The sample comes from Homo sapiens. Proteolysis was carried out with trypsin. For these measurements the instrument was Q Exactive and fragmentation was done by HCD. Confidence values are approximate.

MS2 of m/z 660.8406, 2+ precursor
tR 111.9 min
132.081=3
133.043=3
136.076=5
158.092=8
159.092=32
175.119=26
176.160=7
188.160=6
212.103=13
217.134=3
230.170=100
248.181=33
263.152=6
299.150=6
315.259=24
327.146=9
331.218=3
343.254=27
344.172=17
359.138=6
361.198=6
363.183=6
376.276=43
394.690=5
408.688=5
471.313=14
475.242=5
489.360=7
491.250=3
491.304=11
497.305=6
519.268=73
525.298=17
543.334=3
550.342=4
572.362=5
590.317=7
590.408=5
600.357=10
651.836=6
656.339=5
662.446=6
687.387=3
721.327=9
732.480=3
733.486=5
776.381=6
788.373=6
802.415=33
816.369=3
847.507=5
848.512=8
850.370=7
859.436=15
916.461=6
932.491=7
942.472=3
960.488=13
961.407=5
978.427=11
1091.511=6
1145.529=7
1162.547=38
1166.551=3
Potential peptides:
#1 (tmt)-IQESN(deam)GTWR (99%)
Modifications: a TMT 6/10/11-plex tag on the N-terminus and deamidation on N5 | Molecular formula: C54[13C]4H90N15[15N]O19 | Bond coverage: 8 of 8 | Taxon: Homo sapiens | Order taken from the database: none
Labelled peaks:
cleaved tag: 230.170
y4: 519.268
b5: 802.415
imm W: 159.092
b1: 343.254
y1: 175.119
a1: 315.259
y2-NH3: 344.172
b6: 859.436
b2: 471.313
b7: 960.488
y8: 978.427
b3: 600.357
y6: 721.327
y1-NH3: 158.092
a7: 932.491
y7: 850.370
precursor-H2O++: 651.836
y2: 361.198
y8-NH3: 961.407
a3: 572.362
b7-H2O: 942.472
b4: 687.387